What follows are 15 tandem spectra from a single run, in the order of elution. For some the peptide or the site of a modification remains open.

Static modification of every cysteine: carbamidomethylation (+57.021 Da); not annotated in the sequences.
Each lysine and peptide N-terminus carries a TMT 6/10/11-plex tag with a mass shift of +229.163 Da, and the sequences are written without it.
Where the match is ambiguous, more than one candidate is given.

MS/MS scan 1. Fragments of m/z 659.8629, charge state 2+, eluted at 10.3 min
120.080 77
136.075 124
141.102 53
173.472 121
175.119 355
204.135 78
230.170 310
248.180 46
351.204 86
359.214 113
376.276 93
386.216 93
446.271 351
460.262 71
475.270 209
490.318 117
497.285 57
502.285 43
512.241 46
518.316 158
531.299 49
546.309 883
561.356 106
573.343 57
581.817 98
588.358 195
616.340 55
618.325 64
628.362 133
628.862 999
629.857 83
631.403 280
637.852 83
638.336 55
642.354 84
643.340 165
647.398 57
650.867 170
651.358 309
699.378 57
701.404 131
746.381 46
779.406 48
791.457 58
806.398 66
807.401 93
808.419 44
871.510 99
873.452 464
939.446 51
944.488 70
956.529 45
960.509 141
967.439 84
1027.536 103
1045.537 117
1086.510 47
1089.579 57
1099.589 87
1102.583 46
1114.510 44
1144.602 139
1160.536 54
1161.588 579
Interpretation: ETLQGDATVR (good)
Modifications: only the fixed ones
Stretches of unproven order: G5-D6
Labelled peaks: [(873.452, "b6"), (175.119, "y1"), (446.271, "y4"), (230.170, "intact tag"), (651.358, "p-NH3^2"), (650.867, "p-H2O^2"), (960.509, "y9"), (1144.602, "b9"), (701.404, "b4"), (1045.537, "b8"), (359.214, "b1"), (1027.536, "b8-H2O"), (460.262, "b2"), (944.488, "b7"), (618.325, "y6"), (573.343, "b3"), (746.381, "y7")]

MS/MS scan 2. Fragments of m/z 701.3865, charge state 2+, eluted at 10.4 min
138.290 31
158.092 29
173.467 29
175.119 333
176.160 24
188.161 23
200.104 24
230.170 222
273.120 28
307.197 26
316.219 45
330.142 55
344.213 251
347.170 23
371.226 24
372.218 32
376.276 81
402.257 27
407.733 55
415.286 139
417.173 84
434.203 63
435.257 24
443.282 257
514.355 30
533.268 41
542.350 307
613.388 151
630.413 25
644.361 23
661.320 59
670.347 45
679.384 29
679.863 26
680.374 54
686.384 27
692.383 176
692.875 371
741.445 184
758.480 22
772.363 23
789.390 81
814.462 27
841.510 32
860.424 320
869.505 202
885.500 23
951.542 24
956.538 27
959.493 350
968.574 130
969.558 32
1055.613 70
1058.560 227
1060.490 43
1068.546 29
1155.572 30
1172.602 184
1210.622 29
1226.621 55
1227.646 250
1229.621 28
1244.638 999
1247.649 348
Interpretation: NVVAQQVSGDR (firm)
Modifications: only the fixed ones
Stretches of unproven order: G9-D10
Labelled peaks: [(692.875, "p-NH3^2"), (959.493, "y9"), (175.119, "y1"), (860.424, "y8"), (542.350, "b3"), (443.282, "b2"), (344.213, "b1"), (1227.646, "b10"), (1058.560, "y10"), (230.170, "intact tag"), (869.505, "b6"), (741.445, "b5"), (692.383, "p-H2O^2"), (613.388, "b4"), (415.286, "a2"), (968.574, "b7"), (417.173, "y4-NH3"), (789.390, "y7"), (1055.613, "b8"), (434.203, "y4"), (330.142, "y3-NH3"), (316.219, "a1"), (533.268, "y5"), (841.510, "a6"), (514.355, "a3"), (158.092, "y1-NH3"), (1210.622, "b10-NH3"), (273.120, "y2-NH3"), (200.104, "int AQ"), (951.542, "b7-NH3"), (347.170, "y3"), (772.363, "y7-NH3")]

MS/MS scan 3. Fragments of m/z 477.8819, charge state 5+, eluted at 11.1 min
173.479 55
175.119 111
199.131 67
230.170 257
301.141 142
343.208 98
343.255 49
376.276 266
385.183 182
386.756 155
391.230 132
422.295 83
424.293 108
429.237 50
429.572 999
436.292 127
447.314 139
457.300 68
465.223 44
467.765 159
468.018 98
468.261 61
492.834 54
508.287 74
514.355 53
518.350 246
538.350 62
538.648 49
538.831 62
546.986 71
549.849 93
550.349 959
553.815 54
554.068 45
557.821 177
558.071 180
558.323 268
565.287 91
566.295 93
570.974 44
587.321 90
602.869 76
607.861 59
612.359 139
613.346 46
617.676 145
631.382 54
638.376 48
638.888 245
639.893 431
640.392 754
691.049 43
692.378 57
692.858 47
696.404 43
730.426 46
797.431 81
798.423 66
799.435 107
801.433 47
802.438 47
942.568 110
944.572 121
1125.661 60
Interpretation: KGQVLDDRERPDAAK (good)
Modifications: only the fixed ones
Stretches of unproven order: K1-Q3, E9-R10, P11-D12
Labelled peaks: [(429.572, "y9^3"), (550.349, "b6^2"), (376.276, "y1"), (230.170, "intact tag"), (518.350, "y3"), (386.756, "b3^2"), (447.314, "y2"), (391.230, "y8^3"), (436.292, "b4^2"), (508.287, "y7^2"), (607.861, "b7^2"), (492.834, "b5^2"), (692.858, "y10-NH3^2"), (730.426, "y5")]

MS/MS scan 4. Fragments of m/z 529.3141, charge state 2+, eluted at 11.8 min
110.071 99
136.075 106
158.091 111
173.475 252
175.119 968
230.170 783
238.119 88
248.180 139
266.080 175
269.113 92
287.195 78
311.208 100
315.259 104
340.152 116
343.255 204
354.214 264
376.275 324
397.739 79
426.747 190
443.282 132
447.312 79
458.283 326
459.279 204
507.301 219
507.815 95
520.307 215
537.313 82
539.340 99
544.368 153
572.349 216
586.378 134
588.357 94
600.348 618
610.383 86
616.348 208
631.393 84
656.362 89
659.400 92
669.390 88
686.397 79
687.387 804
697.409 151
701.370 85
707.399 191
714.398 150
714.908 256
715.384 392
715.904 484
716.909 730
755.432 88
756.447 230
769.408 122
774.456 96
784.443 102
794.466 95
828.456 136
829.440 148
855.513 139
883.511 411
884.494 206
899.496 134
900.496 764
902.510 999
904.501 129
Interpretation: LDGTAPVR (fair)
Labelled peaks: [(175.119, "y1"), (687.387, "b5"), (230.170, "intact tag"), (600.348, "y6"), (883.511, "b7"), (458.283, "b2"), (354.214, "y3-NH3"), (756.447, "a6"), (520.307, "p-H2O^2"), (616.348, "b4"), (343.255, "b1"), (855.513, "a7"), (158.091, "y1-NH3"), (315.259, "a1"), (784.443, "b6"), (588.357, "a4")]

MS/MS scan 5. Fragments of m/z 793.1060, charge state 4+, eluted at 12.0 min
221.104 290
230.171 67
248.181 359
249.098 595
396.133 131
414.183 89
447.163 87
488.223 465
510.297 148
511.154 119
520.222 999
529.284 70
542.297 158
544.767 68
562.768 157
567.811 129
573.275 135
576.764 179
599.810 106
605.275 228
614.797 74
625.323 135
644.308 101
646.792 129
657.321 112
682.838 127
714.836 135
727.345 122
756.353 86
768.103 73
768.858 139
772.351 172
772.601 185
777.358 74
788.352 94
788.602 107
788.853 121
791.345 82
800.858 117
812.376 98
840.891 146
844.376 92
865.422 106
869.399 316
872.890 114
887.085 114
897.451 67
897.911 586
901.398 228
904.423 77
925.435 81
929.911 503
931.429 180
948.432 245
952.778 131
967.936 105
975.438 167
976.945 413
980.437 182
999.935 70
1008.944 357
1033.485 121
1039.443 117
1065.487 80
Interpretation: none found

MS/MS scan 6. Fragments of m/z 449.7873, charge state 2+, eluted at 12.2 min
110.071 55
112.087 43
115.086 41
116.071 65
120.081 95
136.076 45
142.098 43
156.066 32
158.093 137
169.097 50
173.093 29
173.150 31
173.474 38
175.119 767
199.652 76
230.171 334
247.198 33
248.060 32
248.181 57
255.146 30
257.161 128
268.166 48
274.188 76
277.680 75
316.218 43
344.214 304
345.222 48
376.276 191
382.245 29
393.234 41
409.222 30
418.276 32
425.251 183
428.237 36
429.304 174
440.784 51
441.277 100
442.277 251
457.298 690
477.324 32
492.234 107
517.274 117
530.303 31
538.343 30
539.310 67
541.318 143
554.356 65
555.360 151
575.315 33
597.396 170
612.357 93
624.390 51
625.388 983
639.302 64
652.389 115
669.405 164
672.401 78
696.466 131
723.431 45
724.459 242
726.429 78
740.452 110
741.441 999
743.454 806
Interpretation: GGLPAVR (fair)
Labelled peaks: [(625.388, "b5"), (175.119, "y1"), (457.298, "b3"), (230.171, "intact tag"), (344.214, "b2"), (442.277, "y4"), (724.459, "b6"), (425.251, "y4-NH3"), (429.304, "a3"), (597.396, "a5"), (555.360, "y5"), (158.093, "y1-NH3"), (696.466, "a6"), (257.161, "y2-NH3"), (441.277, "p-NH3^2"), (274.188, "y2"), (554.356, "b4"), (440.784, "p-H2O^2"), (169.097, "int PA"), (268.166, "int GLP"), (345.222, "y3"), (316.218, "a2"), (112.087, "imm. R-NH3")]

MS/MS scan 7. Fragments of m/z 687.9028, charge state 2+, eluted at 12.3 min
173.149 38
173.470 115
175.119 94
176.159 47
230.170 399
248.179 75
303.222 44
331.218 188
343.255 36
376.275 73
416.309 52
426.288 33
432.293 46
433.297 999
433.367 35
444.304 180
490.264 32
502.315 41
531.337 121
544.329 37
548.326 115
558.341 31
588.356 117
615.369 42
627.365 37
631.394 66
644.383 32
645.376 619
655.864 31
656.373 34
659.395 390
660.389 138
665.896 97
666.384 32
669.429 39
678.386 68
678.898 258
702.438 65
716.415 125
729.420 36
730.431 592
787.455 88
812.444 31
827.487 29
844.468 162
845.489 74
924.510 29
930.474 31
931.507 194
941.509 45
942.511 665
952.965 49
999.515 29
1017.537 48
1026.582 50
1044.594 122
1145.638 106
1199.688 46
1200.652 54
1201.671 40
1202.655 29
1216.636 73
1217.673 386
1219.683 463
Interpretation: TLSGAAPDGK (firm)
Modifications: only the fixed ones
Stretches of unproven order: none
Labelled peaks: [(433.297, "y2"), (942.511, "b8"), (645.376, "y4"), (730.431, "b6"), (230.170, "intact tag"), (659.395, "b5"), (678.898, "p-H2O^2"), (931.507, "y8"), (331.218, "b1"), (444.304, "b2"), (844.468, "y7"), (716.415, "y5"), (1044.594, "y9"), (531.337, "b3"), (588.356, "b4"), (548.326, "y3"), (787.455, "y6"), (376.275, "y1"), (631.394, "a5"), (702.438, "a6"), (416.309, "a2"), (1026.582, "y9-H2O"), (303.222, "a1"), (627.365, "y4-H2O"), (426.288, "b2-H2O"), (924.510, "b8-H2O"), (827.487, "b7")]

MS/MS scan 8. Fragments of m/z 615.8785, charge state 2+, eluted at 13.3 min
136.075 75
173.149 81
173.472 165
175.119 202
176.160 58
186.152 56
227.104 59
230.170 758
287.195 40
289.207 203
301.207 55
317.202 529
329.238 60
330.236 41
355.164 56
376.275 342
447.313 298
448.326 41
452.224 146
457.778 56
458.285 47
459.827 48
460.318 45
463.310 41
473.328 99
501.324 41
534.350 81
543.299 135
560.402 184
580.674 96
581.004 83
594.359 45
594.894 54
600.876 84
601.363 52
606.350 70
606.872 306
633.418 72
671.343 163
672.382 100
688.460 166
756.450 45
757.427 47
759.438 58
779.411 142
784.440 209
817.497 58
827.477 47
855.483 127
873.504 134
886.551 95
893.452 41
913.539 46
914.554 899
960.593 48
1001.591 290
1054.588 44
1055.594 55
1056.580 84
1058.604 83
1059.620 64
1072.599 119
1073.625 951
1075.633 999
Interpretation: SPEQLAK (good)
Modifications: only the fixed ones
Stretches of unproven order: none
Labelled peaks: [(914.554, "y6"), (230.170, "intact tag"), (317.202, "b1"), (376.275, "y1"), (606.872, "p-H2O^2"), (447.313, "y2"), (784.440, "b5"), (289.207, "a1"), (560.402, "y3"), (688.460, "y4"), (543.299, "b3"), (855.483, "b6"), (817.497, "y5"), (457.778, "y6^2"), (355.164, "int PEQ"), (827.477, "a6"), (756.450, "a5")]

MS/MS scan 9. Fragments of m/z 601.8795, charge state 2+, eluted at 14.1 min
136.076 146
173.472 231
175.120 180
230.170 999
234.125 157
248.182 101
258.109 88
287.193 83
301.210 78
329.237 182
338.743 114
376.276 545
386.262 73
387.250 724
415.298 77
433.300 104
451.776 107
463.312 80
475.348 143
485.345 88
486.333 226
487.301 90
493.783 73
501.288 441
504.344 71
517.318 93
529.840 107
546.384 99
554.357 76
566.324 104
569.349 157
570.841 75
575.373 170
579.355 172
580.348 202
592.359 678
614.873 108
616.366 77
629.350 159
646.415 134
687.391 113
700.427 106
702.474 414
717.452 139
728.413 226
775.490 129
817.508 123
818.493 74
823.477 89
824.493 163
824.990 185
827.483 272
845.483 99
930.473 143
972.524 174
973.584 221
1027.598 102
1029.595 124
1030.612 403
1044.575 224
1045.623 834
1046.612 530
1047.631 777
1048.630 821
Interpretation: GVDQVVK (fair)
Labelled peaks: [(230.170, "intact tag"), (376.276, "y1"), (501.288, "b3"), (702.474, "y4"), (827.483, "b6"), (728.413, "b5"), (629.350, "b4"), (475.348, "y2"), (817.508, "y5"), (287.193, "b1"), (386.262, "b2")]

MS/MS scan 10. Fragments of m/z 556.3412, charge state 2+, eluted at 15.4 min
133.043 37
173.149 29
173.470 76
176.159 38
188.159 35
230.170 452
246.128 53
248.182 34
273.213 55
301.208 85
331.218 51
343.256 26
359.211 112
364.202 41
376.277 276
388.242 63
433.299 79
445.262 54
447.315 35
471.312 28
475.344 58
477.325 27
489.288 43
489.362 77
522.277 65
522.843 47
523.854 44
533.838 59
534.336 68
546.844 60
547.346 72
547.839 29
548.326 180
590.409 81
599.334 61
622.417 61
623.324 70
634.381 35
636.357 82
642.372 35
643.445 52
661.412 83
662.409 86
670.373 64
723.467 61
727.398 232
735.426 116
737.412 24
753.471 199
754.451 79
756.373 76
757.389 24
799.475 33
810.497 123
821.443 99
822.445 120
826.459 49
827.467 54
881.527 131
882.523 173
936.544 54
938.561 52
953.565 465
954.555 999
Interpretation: no peptide assigned

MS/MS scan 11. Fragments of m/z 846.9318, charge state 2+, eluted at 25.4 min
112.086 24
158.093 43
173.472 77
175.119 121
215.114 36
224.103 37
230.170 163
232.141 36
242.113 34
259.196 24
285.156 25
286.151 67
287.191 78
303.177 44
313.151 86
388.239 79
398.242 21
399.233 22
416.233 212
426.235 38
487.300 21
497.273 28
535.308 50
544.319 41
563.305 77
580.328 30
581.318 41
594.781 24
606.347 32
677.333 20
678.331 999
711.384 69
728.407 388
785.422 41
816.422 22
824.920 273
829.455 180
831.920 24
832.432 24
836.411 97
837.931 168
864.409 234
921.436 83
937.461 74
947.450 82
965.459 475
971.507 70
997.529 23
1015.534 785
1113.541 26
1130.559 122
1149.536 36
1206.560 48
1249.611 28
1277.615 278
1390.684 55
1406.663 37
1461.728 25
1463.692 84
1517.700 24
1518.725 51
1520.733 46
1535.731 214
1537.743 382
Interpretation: GEFDWTPSGAIAGR (firm)
Modifications: only the fixed ones
Stretches of unproven order: P7-S8
Labelled peaks: [(678.331, "b4"), (1015.534, "y10"), (965.459, "b6"), (728.407, "y8"), (1277.615, "b10"), (864.409, "b5"), (416.233, "b2"), (829.455, "y9"), (837.931, "p-H2O^2"), (230.170, "intact tag"), (1130.559, "y11"), (175.119, "y1"), (836.411, "a5"), (313.151, "int PSGA"), (947.450, "b6-H2O"), (388.239, "a2"), (287.191, "b1"), (563.305, "b3"), (937.461, "a6"), (711.384, "y8-NH3"), (286.151, "y3-NH3"), (1390.684, "b11"), (535.308, "a3"), (1206.560, "b9"), (303.177, "y3"), (158.093, "y1-NH3"), (544.319, "y6"), (426.235, "int PSGAI"), (224.103, "int PSG-H2O"), (1406.663, "y13"), (232.141, "y2"), (215.114, "y2-NH3"), (1149.536, "b8"), (242.113, "int PSG"), (1249.611, "a10"), (497.273, "int PSGAIA"), (1113.541, "y11-NH3"), (1461.728, "b12"), (112.086, "imm. R-NH3"), (259.196, "a1"), (997.529, "y10-H2O"), (399.233, "y4-NH3"), (487.300, "y5")]

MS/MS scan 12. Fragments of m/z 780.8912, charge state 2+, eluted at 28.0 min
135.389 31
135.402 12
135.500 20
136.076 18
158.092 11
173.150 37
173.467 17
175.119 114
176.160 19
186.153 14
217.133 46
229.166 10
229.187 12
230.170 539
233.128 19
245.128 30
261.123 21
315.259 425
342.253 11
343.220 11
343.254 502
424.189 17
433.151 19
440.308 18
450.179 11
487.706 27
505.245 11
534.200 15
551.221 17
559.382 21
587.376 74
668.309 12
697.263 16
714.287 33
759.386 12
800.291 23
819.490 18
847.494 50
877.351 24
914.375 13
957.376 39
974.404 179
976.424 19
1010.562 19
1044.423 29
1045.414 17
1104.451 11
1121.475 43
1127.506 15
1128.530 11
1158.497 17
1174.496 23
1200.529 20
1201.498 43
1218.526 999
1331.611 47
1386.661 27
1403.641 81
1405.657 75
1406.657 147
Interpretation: IPFPYYTCDR (firm)
Modifications: only the fixed ones
Stretches of unproven order: C8-D9
Labelled peaks: [(1218.526, "y9"), (230.170, "intact tag"), (343.254, "b1"), (315.259, "a1"), (974.404, "y7"), (175.119, "y1"), (587.376, "b3"), (847.494, "b5"), (217.133, "int PF-CO"), (1121.475, "y8"), (1201.498, "y9-NH3"), (957.376, "y7-NH3"), (714.287, "y5"), (245.128, "int PF"), (1386.661, "b9"), (487.706, "y7^2"), (877.351, "y6"), (800.291, "int PYYTCD"), (559.382, "a3"), (261.123, "int PY"), (233.128, "int PY-CO"), (433.151, "y3-NH3"), (1010.562, "b6"), (440.308, "b2"), (136.076, "imm. Y"), (551.221, "y4"), (424.189, "int PYY"), (697.263, "y5-NH3"), (534.200, "y4-NH3"), (668.309, "int PFPYY"), (158.092, "y1-NH3"), (1104.451, "y8-NH3"), (505.245, "int PFPY"), (450.179, "y3")]

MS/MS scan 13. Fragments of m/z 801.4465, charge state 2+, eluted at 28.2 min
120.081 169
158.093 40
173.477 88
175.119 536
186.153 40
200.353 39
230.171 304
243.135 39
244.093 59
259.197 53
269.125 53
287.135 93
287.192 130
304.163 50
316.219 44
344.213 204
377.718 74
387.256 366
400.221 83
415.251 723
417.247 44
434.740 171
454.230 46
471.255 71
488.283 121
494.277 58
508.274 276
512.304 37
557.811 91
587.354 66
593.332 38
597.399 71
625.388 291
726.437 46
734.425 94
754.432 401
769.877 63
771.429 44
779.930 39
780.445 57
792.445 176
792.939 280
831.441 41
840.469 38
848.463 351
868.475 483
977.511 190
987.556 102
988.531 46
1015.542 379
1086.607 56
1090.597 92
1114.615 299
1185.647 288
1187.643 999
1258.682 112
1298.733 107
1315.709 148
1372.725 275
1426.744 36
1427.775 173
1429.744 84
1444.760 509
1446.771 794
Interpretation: GGAPIENFVALER (firm)
Modifications: only the fixed ones
Stretches of unproven order: none
Labelled peaks: [(1187.643, "y10"), (415.251, "b3"), (175.119, "y1"), (868.475, "b7"), (754.432, "b6"), (1015.542, "b8"), (387.256, "a3"), (848.463, "y7"), (230.171, "intact tag"), (1114.615, "b9"), (625.388, "b5"), (1185.647, "b10"), (792.939, "p-NH3^2"), (344.213, "b2"), (977.511, "y8"), (792.445, "p-H2O^2"), (1427.775, "b12"), (120.081, "imm. F"), (1315.709, "y12"), (287.192, "b1"), (488.283, "y4"), (1258.682, "y11"), (1298.733, "b11"), (734.425, "y6"), (287.135, "y2-NH3"), (1090.597, "y9"), (400.221, "y3-NH3"), (471.255, "y4-NH3"), (587.354, "y5"), (244.093, "int EN"), (259.197, "a1"), (304.163, "y2"), (454.230, "int PIEN"), (726.437, "a6"), (417.247, "y3"), (316.219, "a2"), (831.441, "y7-NH3"), (158.093, "y1-NH3"), (243.135, "int IE"), (512.304, "b4")]

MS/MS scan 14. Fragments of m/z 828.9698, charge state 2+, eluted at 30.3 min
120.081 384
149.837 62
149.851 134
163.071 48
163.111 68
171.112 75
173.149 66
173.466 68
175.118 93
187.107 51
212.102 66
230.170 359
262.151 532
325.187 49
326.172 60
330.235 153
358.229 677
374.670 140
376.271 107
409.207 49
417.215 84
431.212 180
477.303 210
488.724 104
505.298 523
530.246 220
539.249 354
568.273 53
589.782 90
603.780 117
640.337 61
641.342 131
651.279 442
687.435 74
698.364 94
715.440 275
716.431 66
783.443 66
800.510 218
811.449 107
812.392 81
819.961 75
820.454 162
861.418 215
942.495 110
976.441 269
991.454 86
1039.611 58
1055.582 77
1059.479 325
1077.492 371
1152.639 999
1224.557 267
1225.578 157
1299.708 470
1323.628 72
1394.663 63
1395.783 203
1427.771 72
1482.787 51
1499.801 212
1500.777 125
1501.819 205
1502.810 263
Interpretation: QFPLLPNIQDSR (good)
Modifications: only the fixed ones
Stretches of unproven order: L5-N7, I8-D10
Labelled peaks: [(1152.639, "y10"), (358.229, "b1"), (262.151, "y2"), (505.298, "b2"), (1299.708, "y11"), (120.081, "imm. F"), (230.170, "intact tag"), (715.440, "b4"), (477.303, "a2"), (1395.783, "b10"), (820.454, "p-NH3^2"), (330.235, "a1"), (641.342, "y11-H2O^2"), (942.495, "y8"), (175.118, "y1"), (812.392, "y7-NH3"), (1055.582, "y9"), (819.961, "p-H2O^2"), (687.435, "a4"), (212.102, "int PN"), (1039.611, "b7"), (568.273, "int PNIQD"), (325.187, "int LPN")]

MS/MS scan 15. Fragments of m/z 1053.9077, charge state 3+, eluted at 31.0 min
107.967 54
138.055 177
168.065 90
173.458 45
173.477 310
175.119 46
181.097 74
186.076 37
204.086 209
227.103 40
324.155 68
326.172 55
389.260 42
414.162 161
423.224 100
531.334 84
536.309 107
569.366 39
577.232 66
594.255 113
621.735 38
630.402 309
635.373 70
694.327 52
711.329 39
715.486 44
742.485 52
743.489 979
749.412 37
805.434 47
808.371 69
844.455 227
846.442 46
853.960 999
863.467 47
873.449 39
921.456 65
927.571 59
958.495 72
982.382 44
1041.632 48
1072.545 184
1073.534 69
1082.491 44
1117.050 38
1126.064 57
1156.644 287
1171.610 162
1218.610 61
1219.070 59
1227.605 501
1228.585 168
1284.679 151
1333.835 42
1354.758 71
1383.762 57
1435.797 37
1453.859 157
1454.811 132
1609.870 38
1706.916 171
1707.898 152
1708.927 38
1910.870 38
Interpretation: VTTVIPSNDPTVPPEVIVNNPATGETIR (firm)
Modifications: only the fixed ones
Stretches of unproven order: V1-T3, P6-S7, P10-T11, P14-E15, P21-I27
Labelled peaks: [(853.960, "y16^2"), (743.489, "b5"), (630.402, "b4"), (1156.644, "b9"), (844.455, "y8"), (1072.545, "y10"), (1706.916, "y16"), (1171.610, "y11"), (414.162, "int PSND"), (1284.679, "y12"), (536.309, "int PPEVI"), (423.224, "int VPPE"), (531.334, "b3"), (958.495, "y9"), (1354.758, "b11"), (324.155, "int PPE"), (927.571, "b7"), (1383.762, "y13"), (326.172, "int PEV"), (1041.632, "b8"), (805.434, "y15^2"), (175.119, "y1"), (227.103, "int PE"), (1609.870, "y15"), (1435.797, "b12-H2O")]

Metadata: The sample comes from Chlamydomonas reinhardtii. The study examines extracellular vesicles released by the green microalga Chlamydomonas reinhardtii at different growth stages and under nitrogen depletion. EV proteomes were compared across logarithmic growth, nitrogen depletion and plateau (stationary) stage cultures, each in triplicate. Proteolysis: trypsin. The peptide ions were fragmented by HCD; the mass spectrometer was Orbitrap Fusion.